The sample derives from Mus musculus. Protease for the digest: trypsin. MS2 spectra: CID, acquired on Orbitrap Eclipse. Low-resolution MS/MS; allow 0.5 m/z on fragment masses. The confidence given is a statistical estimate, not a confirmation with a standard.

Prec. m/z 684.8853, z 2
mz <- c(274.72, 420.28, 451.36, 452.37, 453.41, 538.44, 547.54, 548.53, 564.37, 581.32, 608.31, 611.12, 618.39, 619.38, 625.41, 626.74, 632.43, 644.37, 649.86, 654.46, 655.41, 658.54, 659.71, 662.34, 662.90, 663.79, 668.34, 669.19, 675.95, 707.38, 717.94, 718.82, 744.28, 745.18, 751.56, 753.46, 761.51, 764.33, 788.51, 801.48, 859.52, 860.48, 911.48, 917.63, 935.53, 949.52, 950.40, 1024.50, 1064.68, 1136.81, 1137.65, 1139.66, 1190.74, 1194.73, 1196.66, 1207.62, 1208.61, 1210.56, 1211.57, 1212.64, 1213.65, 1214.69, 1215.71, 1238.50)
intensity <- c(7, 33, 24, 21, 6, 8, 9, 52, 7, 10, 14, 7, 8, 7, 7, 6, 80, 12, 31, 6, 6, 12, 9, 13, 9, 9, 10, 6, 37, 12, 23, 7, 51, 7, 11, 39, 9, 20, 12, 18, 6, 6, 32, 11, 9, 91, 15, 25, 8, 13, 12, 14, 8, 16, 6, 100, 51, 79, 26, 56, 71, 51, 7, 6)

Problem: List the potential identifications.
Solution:
  (tmtpro)-DGMVGFIIGR (prob. 99%)

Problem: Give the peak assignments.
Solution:
ion	m/z
b1	420.28
b3	608.31
y6-H2O	644.37
y6	662.34
parent-H2O²⁺	675.95
b4	707.38
y7	761.51
b5	764.33
b6	911.48
y9	949.52
y9+i	950.40
b7	1024.50
b8	1137.65
b9	1194.73

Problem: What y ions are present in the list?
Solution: y6, y7 and y9.

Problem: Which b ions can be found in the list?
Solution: b1, b3, b4, b5, b6, b7, b8 and b9.